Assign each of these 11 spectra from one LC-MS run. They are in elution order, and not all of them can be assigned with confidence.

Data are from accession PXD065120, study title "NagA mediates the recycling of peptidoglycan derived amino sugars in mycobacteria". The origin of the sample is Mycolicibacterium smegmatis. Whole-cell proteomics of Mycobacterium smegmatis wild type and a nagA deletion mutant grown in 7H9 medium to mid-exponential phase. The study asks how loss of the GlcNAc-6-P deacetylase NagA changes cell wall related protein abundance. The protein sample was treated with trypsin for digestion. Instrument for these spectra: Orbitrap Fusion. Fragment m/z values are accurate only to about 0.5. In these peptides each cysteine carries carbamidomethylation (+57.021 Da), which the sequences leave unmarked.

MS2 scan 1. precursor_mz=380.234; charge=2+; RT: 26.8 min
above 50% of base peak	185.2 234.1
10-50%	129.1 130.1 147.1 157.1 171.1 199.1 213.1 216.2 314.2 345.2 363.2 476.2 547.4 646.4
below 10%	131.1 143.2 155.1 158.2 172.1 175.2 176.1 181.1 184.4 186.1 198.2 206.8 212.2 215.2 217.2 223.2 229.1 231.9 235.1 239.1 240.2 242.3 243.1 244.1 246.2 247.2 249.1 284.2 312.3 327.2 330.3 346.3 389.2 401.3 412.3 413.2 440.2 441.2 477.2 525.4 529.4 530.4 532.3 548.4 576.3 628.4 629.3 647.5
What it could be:
#1 IVALESK [99%]
Source protein: PgPepO oligopeptidase Metallo peptidase MEROPS family M13 (MSMEI_0227, I7FCS2)
What each peak is: y1 at 147.1, y2 at 234.1, y3 at 363.2, y4 at 476.2, y5 at 547.4, y6 at 646.4, b2 at 213.1, b3 at 284.2, y1-H2O at 129.1, y3-H2O at 345.2, y5-H2O at 529.4, a2 at 185.2, y4+i at 477.2, y5+i at 548.4, y6+i at 647.5

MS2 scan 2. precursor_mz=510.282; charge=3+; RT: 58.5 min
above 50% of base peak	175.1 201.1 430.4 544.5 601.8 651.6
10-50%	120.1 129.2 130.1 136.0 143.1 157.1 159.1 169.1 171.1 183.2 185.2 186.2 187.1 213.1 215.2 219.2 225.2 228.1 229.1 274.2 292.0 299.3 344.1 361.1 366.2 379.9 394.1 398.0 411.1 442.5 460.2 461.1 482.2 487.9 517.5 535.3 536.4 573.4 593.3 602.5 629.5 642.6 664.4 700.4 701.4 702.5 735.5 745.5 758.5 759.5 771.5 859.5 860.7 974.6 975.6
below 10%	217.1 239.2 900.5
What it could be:
#1 GGIVDLDTGKLVGER [99%]
Source protein: Polyphosphate glucokinase (MSMEG_2760, A0QW03)
What each peak is: y1 at 175.1, y3 at 361.1, y4 at 460.2, y5 at 573.4, y6 at 701.4, y7 at 758.5, y7(2+) at 379.9, y8 at 859.5, y8(2+) at 430.4, y9 at 974.6, y9(2+) at 487.9, y10(2+) at 544.5, y11(2+) at 601.8, y12(2+) at 651.6, b3 at 228.1, b8 at 771.5, y1-H2O at 157.1, b11(2+) or y10-H2O(2+) at 535.3, y4+i at 461.1, y7+i at 759.5, y8+i at 860.7

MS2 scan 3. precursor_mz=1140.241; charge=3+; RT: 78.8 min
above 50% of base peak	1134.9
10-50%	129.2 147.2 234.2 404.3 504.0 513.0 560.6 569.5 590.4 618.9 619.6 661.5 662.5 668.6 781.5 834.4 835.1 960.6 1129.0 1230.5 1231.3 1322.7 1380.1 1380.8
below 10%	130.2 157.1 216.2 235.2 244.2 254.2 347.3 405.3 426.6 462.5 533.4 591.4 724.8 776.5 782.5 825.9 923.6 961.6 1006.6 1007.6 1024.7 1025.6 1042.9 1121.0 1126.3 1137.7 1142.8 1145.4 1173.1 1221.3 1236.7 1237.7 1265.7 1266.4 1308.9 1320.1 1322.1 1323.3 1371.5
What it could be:
#1 RPALNNDAATIVVLSTDGYSREDALDAGEGLSK [99%]
Source protein: NAD(P)H nitroreductase acg (MSMEI_5108, I7G751)
What each peak is: y1 at 147.2, y2 at 234.2, y3 at 347.3, y4 at 404.3, y5 at 533.4, y6 at 590.4, y7 at 661.5, y8 at 776.5, y10 at 960.6, b2 at 254.2, b7 at 781.5, b9 at 923.6, b9(2+) at 462.5, b10 at 1024.7, b10(2+) at 513.0, b11 at 1137.7, b11(2+) at 569.5, b12 at 1236.7, b12(2+) at 618.9, b13(2+) at 668.6, b23(2+) at 1230.5, b24(2+) at 1265.7, b26(2+) at 1380.1, y2-H2O at 216.2, b10-H2O at 1006.6, b10-NH3 at 1007.6, b10-H2O(2+) at 504.0, b11-H2O(2+) at 560.6, b23-H2O(2+) at 1221.3, a1 or y1-H2O at 129.2, y16(2+) or b8-H2O at 834.4, y4+i at 405.3, y6+i at 591.4, y7+i at 662.5, b7+i at 782.5, y10+i at 961.6, b10+i at 1025.6, b12+i at 1237.7

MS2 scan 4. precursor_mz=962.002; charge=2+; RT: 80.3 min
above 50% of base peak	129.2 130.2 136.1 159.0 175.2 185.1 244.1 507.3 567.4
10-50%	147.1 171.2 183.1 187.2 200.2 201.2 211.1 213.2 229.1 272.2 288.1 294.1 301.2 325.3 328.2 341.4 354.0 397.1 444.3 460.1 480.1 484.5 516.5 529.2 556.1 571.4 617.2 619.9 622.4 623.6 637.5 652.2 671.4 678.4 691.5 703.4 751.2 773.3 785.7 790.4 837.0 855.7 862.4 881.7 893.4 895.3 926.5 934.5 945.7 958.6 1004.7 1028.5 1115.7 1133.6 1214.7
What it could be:
#1 TRLTEGDNVFVALSWSK [90%]
Source protein: Trehalase (MSMEG_4535, A0R0W9)
What each peak is: y1 at 147.1, y4 at 507.3, y6 at 691.5, y7 at 790.4, b7 at 773.3, b10 at 1133.6, b11(2+) at 617.2, y1-H2O at 129.2, y8-H2O(2+) at 460.1, a4 or b8(2+) at 444.3, imm. W at 159.0

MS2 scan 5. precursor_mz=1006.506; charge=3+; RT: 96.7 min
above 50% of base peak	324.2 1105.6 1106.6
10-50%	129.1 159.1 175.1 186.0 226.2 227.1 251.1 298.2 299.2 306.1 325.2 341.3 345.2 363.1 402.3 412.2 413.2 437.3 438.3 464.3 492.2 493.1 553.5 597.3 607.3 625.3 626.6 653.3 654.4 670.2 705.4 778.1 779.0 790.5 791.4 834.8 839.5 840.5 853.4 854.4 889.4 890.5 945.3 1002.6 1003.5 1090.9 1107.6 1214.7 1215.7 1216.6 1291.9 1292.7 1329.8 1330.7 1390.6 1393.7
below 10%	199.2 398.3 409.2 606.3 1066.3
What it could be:
#1 SVHLTDWPEADVLPKDPDLVAAMDQVR [99%]
Source protein: Isoleucine--tRNA ligase (ileS, A0QX46)
What each peak is: y1 at 175.1, y3 at 402.3, y7 at 790.5, y8 at 889.4, y9 at 1002.6, y11 at 1214.7, y12 at 1329.8, y14(2+) at 778.1, b3 at 324.2, b4 at 437.3, b6 at 653.3, b7 at 839.5, b11(2+) at 626.6, b3-H2O at 306.1, b20-H2O(2+) at 1105.6, y15(2+) or b23(3+) at 834.8, imm. W at 159.1, y11+i at 1215.7, y12+i at 1330.7

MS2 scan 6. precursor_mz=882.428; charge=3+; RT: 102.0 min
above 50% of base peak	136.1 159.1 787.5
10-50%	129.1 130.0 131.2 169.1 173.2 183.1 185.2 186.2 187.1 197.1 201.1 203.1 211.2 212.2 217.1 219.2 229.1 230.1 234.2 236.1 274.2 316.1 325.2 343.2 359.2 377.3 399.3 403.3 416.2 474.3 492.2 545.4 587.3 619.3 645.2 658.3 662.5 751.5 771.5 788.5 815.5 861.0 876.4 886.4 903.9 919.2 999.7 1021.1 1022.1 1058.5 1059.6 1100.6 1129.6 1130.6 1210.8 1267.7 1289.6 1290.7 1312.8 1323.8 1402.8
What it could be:
#1 SADSMIYSAAFVLCAGADEAQIAKR [90%]
Source protein: Monooxygenase (MSMEG_0702, A0QQC1)
What each peak is: y7 at 815.5, y10 at 1058.5, y11 at 1129.6, y12 at 1289.6, y12(2+) at 645.2, y13 at 1402.8, y14(2+) at 751.5, y19(2+) at 1021.1, b2 at 159.1, b3 at 274.2, b5 at 492.2, b4-H2O at 343.2, b5-H2O at 474.3, b6-H2O at 587.3, a2 at 131.2, parent-H2O(3+) at 876.4, imm. Y at 136.1, y10+i at 1059.6, y11+i at 1130.6, y12+i at 1290.7

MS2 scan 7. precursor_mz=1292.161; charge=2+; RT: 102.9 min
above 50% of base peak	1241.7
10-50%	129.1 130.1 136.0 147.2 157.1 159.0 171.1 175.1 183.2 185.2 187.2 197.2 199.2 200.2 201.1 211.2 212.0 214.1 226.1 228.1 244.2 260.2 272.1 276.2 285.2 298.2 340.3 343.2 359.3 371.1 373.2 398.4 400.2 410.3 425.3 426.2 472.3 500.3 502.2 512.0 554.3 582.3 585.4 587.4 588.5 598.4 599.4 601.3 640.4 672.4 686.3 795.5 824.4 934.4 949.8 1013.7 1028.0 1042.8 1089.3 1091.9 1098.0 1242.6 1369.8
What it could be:
#1 GLAEEADGVQLMKPMPTLDDLLAR [90%]
Source protein: Fructose-bisphosphate aldolase class 1 (MSMEG_3507, A0QY23)
What each peak is: y1 at 175.1, y3 at 359.3, y4 at 472.3, y5 at 587.4, y11 at 1241.7, y12 at 1369.8, y17(2+) at 949.8, y19(2+) at 1042.8, b2 at 171.1, b4 at 371.1, b5 at 500.3, b7 at 686.3, y1-H2O at 157.1, y2-H2O at 228.1, b9-H2O at 824.4, a3 at 214.1, a4 at 343.2, y5+i at 588.5, y11+i at 1242.6

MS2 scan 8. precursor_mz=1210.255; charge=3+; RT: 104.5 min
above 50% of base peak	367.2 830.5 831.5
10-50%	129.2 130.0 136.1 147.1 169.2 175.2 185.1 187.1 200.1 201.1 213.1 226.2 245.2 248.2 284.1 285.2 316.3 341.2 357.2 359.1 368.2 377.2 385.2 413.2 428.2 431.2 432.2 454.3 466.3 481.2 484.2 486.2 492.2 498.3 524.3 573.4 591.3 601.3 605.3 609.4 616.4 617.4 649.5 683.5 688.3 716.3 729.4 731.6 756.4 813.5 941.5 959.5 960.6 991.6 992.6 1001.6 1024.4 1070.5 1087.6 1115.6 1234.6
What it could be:
#1 IMAGLDQPNNGDAFLAPDATVGILM[+15.9949]QEPQLDETK [90%]
Source protein: Energy-dependent translational throttle protein EttA (ettA, I7FI28)
What each peak is: y1 at 147.1, y2 at 248.2, y3 at 377.2, y4 at 492.2, y5 at 605.3, y6(2+) at 367.2, y7 at 830.5, y8 at 959.5, y9 at 1087.6, y10 at 1234.6, b2 at 245.2, b3 at 316.3, b6 at 601.3, b7 at 729.4, y1-H2O at 129.2, y8-H2O at 941.5, y9-NH3 at 1070.5, y7+i at 831.5, y8+i at 960.6

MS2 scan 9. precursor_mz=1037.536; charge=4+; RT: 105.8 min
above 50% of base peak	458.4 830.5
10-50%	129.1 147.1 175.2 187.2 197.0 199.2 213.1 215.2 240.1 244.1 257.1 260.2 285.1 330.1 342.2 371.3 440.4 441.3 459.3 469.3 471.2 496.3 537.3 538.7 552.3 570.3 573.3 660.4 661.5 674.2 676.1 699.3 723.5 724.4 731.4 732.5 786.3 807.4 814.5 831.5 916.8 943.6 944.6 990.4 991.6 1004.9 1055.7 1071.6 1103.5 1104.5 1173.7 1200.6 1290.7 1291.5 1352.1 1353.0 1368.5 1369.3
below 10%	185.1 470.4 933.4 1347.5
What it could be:
#1 HFAITESFGIENVPVPIREDGPDVDVIEQLVASDPTIK [99%]
Source protein: Putative aminotransferase MSMEG_6286/MSMEI_6121 (MSMEG_6286, A0R5R7)
What each peak is: y1 at 147.1, y2 at 260.2, y4 at 458.4, y5 at 573.3, y6 at 660.4, y7 at 731.4, y8 at 830.5, y9 at 943.6, y10 at 1071.6, y11 at 1200.6, b2 at 285.1, b4 at 469.3, b5 at 570.3, b6 at 699.3, b7 at 786.3, b8 at 933.4, b9 at 990.4, b10 at 1103.5, b13(2+) at 723.5, b25(2+) at 1368.5, y1-H2O at 129.1, a2 at 257.1, b5-H2O or b10(2+) at 552.3, y4+i at 459.3, y6+i at 661.5, y7+i at 732.5, y8+i at 831.5, y9+i at 944.6, b9+i at 991.6, b10+i at 1104.5

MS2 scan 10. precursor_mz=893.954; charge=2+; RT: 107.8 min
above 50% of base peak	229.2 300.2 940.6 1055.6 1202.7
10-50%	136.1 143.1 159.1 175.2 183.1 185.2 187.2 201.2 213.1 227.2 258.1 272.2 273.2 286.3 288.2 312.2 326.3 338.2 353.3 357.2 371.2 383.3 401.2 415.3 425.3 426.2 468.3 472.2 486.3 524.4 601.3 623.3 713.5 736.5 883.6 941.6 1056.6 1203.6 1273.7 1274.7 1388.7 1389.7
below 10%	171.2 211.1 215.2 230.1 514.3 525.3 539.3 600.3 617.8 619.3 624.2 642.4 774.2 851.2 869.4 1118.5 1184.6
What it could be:
#1 LDAVDAFDGFLVVSYR [99%]
Source protein: Protease 2 (MSMEG_5839, A0R4H9)
What each peak is: y1 at 175.2, y2 at 338.2, y3 at 425.3, y4 at 524.4, y5 at 623.3, y6 at 736.5, y7 at 883.6, y8 at 940.6, y9 at 1055.6, y10 at 1202.7, y11 at 1273.7, y12 at 1388.7, b2 at 229.2, b3 at 300.2, b5 at 514.3, y10-H2O at 1184.6, b2-H2O at 211.1, a2 at 201.2, a3 at 272.2, a4 at 371.2, a5 at 486.3, imm. Y at 136.1, y3+i at 426.2, y4+i at 525.3, y5+i at 624.2, y8+i at 941.6, y9+i at 1056.6, y10+i at 1203.6, y11+i at 1274.7, y12+i at 1389.7

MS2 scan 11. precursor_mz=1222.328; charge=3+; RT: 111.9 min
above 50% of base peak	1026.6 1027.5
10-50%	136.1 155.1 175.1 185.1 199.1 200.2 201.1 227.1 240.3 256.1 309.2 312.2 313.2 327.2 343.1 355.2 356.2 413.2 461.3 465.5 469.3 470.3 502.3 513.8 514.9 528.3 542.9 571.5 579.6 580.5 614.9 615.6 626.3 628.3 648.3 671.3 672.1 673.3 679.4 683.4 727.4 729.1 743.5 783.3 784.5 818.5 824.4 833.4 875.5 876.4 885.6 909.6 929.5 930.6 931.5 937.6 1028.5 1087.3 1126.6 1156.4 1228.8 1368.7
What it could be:
#1 LIQM[+15.9949]EGPSTIAAIILESIPGTAGIM[+15.9949]VPPPGYLAGVR [60%]
What each peak is: y1 at 175.1, y9 at 929.5, y10 at 1026.6, y10(2+) at 513.8, b2 at 227.1, b3 at 355.2, b4 at 502.3, b11(2+) at 579.6, b12(2+) at 614.9, y2-H2O at 256.1, a2 at 199.1, a3 at 327.2, b6-NH3 or b13(2+) at 671.3, b27(2+) or y13-NH3 at 1368.7, imm. Y at 136.1